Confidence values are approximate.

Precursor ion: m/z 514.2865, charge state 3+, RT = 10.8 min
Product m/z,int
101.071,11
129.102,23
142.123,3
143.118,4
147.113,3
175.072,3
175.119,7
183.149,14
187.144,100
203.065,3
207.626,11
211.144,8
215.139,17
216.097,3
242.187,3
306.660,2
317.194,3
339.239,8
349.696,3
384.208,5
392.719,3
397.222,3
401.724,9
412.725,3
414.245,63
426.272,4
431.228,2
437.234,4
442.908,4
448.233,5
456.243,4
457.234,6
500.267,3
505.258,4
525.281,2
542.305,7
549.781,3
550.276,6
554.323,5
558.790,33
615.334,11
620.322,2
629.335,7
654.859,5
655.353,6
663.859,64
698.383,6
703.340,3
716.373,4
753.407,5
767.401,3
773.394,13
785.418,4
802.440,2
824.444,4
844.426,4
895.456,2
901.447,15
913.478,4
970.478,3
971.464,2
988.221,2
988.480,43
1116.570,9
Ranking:
#1 TLPLKSGAGSSQPAAR	high, 99%
PTMs: none; Calculated mass: 1539.8369 Da; Bond coverage: 13 of 15; Source protein: Glycosyl hydrolase (Amuc_1120, B2UR61); Taxon: Akkermansia muciniphila; Measured neutral mass: 1539.838 Da; Order taken from the database: T1-L2
Interpreted peaks: imm. Q (101.071), int(SS) (175.072), y1 (175.119), int(LP-CO) (183.149), a2 (187.144), y4++ (207.626), int(LP) (211.144), b2 (215.139), int(SQ) (216.097), int(LK) (242.187), y6-NH3++ (306.660), y3 (317.194), int(PLK) (339.239), y4-NH3 (397.222), y4 (414.245), int(PLKS) (426.272), y14+++ (442.908), y5-NH3 (525.281), y5 (542.305), y12-H2O++ (549.781), y12-NH3++ (550.276), y12++ (558.790), y13++ (615.334), y6 (629.335), y14-H2O++ (654.859), y14++ (663.859), y7 (716.373), y8 (773.394), y9 (844.426), y10 (901.447), y11-H2O (970.478), y11 (988.480), y12 (1116.570)

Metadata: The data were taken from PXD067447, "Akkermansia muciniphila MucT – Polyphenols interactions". The sample was taken from Akkermansia muciniphila ATCC BAA-835. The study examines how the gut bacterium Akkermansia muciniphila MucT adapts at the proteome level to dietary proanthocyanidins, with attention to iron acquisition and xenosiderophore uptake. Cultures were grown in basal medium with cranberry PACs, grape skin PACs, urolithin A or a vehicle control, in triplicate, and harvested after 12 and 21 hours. Sample conditions: strain: MucT (ATCC BAA-835); material: cells; medium: basal medium; treatment: vehicle control; time: 12 h. Enzyme: trypsin. MS instrument: Orbitrap Exploris 480 | fragmentation: HCD.